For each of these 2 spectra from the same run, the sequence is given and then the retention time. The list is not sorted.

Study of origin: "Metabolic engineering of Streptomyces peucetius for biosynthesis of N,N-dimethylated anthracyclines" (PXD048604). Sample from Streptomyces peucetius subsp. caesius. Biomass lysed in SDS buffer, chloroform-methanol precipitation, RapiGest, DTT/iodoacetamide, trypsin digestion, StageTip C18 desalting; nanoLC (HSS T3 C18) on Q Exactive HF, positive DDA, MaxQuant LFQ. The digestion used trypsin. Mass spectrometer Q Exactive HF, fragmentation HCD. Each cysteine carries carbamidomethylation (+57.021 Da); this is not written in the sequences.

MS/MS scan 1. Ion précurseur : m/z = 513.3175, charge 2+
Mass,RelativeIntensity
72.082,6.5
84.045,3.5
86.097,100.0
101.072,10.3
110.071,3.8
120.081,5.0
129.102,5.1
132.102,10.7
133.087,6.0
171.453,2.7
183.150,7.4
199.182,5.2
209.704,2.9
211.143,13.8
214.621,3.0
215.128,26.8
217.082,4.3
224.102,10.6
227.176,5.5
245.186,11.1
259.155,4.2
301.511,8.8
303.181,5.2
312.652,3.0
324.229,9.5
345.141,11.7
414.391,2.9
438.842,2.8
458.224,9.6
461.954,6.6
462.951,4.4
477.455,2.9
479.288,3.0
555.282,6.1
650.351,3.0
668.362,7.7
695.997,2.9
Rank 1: TDQLPIILL, near certain, 99%
Fragment assignments: immonium L/I 86.097, LP internal 211.143, b3+ 345.141, y2+ 245.186, y1+ 132.102, immonium Q 101.072, b4+ 458.224, LPI internal 324.229, b6+ 668.362, LP-CO internal 183.150, b5+ 555.282, y2-H2O+ 227.176, b2+ 217.082, immonium Q-NH3 84.045, b6-H2O+ 650.351
Recorded at 67.5 min

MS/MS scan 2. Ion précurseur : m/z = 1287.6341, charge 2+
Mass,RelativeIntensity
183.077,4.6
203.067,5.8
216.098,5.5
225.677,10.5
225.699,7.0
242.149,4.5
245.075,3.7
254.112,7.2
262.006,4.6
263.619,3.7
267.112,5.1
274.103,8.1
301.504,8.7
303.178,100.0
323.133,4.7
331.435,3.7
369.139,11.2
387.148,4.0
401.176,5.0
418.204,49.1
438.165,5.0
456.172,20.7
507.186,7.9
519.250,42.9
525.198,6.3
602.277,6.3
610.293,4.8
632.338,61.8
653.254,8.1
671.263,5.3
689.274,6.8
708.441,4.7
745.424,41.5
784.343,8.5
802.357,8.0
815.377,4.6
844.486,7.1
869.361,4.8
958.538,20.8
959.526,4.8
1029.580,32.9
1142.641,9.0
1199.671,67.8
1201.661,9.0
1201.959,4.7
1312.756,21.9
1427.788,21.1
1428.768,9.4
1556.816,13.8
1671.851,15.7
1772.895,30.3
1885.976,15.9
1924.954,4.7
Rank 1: EAADSSQLTDEDIGLANVILTN(+0.98)GAR, near certain, 99%
Fragment assignments: y3+ 303.178, y12+ 1199.671, y6+ 632.338, y4+ 418.204, y5+ 519.250, y7+ 745.424, y10+ 1029.580, y17+ 1772.895, y13+ 1312.756, y14+ 1427.788, y9+ 958.538, b5-H2O+ 456.172, y18+ 1885.976, y16+ 1671.851, y15+ 1556.816, b4-H2O+ 369.139, y11+ 1142.641, b8-H2O+ 784.343, ADS internal 274.103, b8+ 802.357, b3-H2O+ 254.112, y8+ 844.486, b7+ 689.274, DS internal 203.067, SQ internal 216.098, b7-H2O+ 671.263, y4-NH3+ 401.176, b2-H2O+ 183.077, QL internal 242.149, b4+ 387.148, DE internal 245.075
Recorded at 60.2 min